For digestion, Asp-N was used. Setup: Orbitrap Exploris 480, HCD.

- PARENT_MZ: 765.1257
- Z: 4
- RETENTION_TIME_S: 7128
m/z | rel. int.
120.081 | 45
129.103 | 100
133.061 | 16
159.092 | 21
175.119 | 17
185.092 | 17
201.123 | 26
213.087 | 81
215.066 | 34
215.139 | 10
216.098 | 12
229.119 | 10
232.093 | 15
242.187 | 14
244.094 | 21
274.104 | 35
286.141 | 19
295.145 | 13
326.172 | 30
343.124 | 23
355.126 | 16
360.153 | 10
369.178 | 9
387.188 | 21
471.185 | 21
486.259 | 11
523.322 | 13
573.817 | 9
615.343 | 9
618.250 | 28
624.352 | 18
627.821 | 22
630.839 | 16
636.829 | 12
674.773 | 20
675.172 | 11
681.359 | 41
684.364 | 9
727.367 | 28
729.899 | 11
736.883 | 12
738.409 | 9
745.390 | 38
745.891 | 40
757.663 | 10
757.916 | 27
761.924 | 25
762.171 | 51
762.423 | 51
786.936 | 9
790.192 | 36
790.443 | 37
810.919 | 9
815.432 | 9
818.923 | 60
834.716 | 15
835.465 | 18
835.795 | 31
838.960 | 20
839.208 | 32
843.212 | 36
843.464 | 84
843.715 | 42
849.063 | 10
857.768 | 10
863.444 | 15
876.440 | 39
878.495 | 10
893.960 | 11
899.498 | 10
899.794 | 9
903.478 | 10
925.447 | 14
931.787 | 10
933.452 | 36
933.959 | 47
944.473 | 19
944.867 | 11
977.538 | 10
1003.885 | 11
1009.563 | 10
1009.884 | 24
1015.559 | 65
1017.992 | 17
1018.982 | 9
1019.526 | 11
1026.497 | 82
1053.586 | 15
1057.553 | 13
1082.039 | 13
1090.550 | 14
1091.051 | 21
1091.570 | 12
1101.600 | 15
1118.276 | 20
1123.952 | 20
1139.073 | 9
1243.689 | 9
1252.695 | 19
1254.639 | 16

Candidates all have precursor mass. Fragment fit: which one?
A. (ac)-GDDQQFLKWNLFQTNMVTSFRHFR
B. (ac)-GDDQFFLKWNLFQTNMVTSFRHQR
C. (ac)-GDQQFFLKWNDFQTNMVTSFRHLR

The answer is C.

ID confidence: 0.99
Ion assignments:
* 120.081 = imm(F)
* 159.092 = imm(W)
* 175.119 = y1
* 215.066 = b2
* 343.124 = b3
* 471.185 = b4
* 573.817 = y9(2+)
* 618.250 = b5
* 630.839 = y10(2+)
* 681.359 = y11(2+)
* 727.367 = y17(3+)
* 736.883 = y12-17(2+)
* 745.390 = y12(2+)
* 745.891 = y12(2+) 13C
* 818.923 = y13(2+)
* 876.440 = y14(2+)
* 899.498 = y7-17
* 933.452 = y15(2+)
* 933.959 = y15(2+) 13C
* 1017.992 = y16-17(2+)
* 1026.497 = y16(2+)
* 1082.039 = y17-17(2+)
* 1090.550 = y17(2+)
* 1091.051 = y17(2+) 13C